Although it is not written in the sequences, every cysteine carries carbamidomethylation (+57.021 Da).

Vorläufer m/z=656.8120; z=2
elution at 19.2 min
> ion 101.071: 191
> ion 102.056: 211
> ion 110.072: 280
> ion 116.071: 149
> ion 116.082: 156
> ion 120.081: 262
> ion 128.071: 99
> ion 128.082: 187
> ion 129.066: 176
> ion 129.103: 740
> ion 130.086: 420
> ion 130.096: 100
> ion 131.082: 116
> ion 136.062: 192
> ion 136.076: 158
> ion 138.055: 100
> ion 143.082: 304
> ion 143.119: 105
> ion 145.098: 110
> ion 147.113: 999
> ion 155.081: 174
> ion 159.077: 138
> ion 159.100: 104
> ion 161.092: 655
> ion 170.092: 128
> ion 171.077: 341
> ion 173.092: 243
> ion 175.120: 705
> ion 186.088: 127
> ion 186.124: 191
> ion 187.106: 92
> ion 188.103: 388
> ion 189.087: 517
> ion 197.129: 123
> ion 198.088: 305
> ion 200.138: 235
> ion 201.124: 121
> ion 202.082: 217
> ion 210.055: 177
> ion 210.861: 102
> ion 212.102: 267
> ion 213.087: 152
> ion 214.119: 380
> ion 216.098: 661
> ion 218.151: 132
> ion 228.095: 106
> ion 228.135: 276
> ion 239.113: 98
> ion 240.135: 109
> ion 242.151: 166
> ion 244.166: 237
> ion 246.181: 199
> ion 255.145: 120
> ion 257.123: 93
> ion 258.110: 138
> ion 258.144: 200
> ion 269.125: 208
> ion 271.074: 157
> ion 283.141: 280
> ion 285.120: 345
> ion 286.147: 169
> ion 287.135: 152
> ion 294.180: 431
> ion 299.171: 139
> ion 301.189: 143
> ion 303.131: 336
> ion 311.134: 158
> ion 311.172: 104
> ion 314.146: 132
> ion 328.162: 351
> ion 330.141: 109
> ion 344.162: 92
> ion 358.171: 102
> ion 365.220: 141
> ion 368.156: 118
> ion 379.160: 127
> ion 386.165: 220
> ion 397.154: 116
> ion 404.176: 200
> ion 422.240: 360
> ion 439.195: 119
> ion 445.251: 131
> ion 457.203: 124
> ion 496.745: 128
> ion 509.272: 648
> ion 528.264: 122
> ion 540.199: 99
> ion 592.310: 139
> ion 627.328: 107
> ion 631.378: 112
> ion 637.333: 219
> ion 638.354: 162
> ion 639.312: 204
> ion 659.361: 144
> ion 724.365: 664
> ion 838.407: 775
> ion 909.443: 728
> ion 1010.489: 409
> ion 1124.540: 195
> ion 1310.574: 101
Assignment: TSNTANSQSGAFK (0.99)
Mods: none | Backbone bonds with an ion: 11 of 12 | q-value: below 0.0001
Fragment assignments:
147.113 y1
838.407 y8
129.103 y1-18
909.443 y9
724.365 y7
216.098 internal-SGA
161.092 a2
509.272 y5
189.087 b2
294.180 y2
130.086 y1-17
1010.489 y10
422.240 y4
285.120 b3-18
171.077 b2-18
303.131 b3
198.088 internal-SGA-18
120.081 immonium F
386.165 b4-18
637.333 y6
269.125 internal-NTA-18
404.176 b4
1124.540 y11
101.071 immonium Q
287.135 internal-NTA
365.220 y3
496.745 y10-18^2
457.203 b5-18
330.141 internal-NSQ

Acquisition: Species in the dataset: Caenorhabditis elegans and Homo sapiens. The digest was prepared with trypsin. MS2 spectra: HCD, acquired on Q Exactive HF.